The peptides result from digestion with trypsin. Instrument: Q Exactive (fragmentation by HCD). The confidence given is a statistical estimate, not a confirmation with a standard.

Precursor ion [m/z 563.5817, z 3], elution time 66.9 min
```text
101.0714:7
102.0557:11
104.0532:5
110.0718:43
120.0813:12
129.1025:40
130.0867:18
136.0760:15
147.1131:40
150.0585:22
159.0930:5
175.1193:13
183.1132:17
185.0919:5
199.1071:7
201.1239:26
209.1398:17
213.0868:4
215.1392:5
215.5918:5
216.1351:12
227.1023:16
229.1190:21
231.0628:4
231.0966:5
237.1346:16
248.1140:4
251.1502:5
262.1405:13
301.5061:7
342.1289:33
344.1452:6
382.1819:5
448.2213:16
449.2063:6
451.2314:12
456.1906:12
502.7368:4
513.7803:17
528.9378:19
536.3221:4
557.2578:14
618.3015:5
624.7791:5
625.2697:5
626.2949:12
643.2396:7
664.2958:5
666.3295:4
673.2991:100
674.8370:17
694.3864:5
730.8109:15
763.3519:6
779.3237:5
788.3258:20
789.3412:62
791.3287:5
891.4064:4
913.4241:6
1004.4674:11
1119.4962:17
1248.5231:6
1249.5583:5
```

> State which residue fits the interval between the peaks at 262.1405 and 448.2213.
Measured gap 186.0808 versus residue mass 186.0793: a match to tryptophan (W).

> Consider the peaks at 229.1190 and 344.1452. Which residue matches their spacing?
Gap of 115.0262 observed, consistent with residue mass 115.0269 for aspartate (D).

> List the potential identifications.
#1 IDDPEDSKPEDWDK [firm]

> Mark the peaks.
102.0557 → imm. E
129.1025 → y1-H2O
130.0867 → y1-NH3
147.1131 → y1
159.0930 → imm. W
185.0919 → int. DP-CO
199.1071 → int. PE-CO
201.1239 → a2
213.0868 → int. DP
216.1351 → int. SK
227.1023 → int. PE
229.1190 → b2
231.0628 → int. DD
262.1405 → y2
342.1289 → int. DPE
344.1452 → b3
448.2213 → y3
502.7368 → y8++
557.2578 → int. PEDSK
624.7791 → y10++
643.2396 → int. PEDWD
664.2958 → y11-H2O++
673.2991 → y11++
730.8109 → y12++
779.3237 → y13-H2O++
788.3258 → y13++
789.3412 → y6
1004.4674 → y8
1119.4962 → y9
1248.5231 → y10

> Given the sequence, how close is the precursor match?
With a calculated m/z of 563.5811, the error comes to +1.2 ppm.

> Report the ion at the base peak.
The m/z 673.2991 peak is y11++, meaning the last 11 residues (PEDSKPEDWDK), charge 2+.